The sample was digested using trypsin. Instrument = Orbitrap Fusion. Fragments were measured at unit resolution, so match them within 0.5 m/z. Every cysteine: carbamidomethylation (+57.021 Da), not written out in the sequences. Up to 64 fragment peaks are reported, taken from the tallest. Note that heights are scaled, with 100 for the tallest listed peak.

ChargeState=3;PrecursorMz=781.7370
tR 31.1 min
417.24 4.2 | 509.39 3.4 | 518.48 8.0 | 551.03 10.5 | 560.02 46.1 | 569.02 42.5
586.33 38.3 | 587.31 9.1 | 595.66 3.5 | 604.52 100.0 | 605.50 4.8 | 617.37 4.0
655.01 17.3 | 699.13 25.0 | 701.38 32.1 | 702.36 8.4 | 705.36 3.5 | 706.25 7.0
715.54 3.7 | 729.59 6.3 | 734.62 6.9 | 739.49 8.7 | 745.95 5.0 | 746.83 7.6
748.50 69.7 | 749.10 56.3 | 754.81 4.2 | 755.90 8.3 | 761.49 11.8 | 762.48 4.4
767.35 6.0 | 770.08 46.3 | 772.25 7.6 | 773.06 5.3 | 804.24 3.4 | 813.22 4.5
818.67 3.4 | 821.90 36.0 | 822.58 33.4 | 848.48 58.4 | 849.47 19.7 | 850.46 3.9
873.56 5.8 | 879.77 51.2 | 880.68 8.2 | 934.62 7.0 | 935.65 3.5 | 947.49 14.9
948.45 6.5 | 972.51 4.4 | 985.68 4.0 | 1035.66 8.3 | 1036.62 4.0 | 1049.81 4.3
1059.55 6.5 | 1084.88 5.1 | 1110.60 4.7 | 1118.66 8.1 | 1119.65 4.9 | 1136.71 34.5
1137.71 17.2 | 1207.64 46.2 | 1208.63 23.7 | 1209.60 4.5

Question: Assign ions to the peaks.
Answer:
518.48 → b9++
560.02 → b10-H2O++
569.02 → b10++
586.33 → y5
587.31 → y5 isotope
604.52 → y10++
617.37 → b11++
655.01 → y11++
699.13 → b12++
701.38 → y6
702.36 → y6 isotope
705.36 → y12++
739.49 → b13-H2O++ or y19+++
748.50 → b13++
818.67 → y14++
821.90 → b14++
848.48 → y7
849.47 → y7 isotope
879.77 → b15++
934.62 → b8
935.65 → b8 isotope
947.49 → y8
948.45 → y8 isotope
985.68 → b17++
1035.66 → b9
1036.62 → b9 isotope
1049.81 → b18++
1110.60 → y9
1118.66 → b10-H2O
1136.71 → b10
1137.71 → b10 isotope
1207.64 → y10
1208.63 → y10 isotope

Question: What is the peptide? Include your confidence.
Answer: KAHELELLTTPYVFDPDQAR [secure]

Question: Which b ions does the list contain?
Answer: b8, b9, b10, b11, b12, b13, b14, b15, b17 and b18.